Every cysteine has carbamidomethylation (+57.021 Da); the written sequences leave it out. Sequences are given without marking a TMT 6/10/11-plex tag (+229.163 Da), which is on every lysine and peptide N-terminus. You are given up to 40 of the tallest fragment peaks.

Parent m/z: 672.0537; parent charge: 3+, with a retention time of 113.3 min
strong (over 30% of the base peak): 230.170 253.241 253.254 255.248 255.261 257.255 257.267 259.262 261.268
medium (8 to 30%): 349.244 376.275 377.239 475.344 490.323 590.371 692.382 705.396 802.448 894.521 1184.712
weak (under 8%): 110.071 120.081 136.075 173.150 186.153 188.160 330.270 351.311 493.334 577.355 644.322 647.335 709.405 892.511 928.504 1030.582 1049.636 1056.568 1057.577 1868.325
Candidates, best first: {"FLSDKYPN[Deamidated]DVK": 0.99}
Mods: deamidation on N8
Chemical formula: C85[13C]12H151N16[15N]3O26
Calculated mass: 2013.1391 Da
Precursor error: +0.1 ppm
Bond coverage: 10 of 10
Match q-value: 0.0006
Protein: Aspartate beta-hydroxylase (MGAL_10B069018, A0A8B6BDF7)
Location: 753-763
Order taken from the database: none
Ion assignments: 120.081: imm. F, 136.075: imm. Y, 230.170: intact tag, 349.244: a1+, 376.275: y1+, 377.239: b1+, 475.344: y2+, 490.323: b2+, 577.355: b3+, 590.371: y3+, 692.382: b4+, 705.396: y4+, 802.448: y5+, 1049.636: b5+

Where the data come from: Organism(s): Mytilus galloprovincialis. Recorded for this sample: material: oocytes; multiplexed conditions: seawater control, DMSO 1.5 M, ethylene glycol 1.5 M, each cryoprotectant with flash freezing or monitored slow freezing; fraction: 5. The peptides result from digestion with trypsin. MS/MS acquired on LTQ Orbitrap Elite.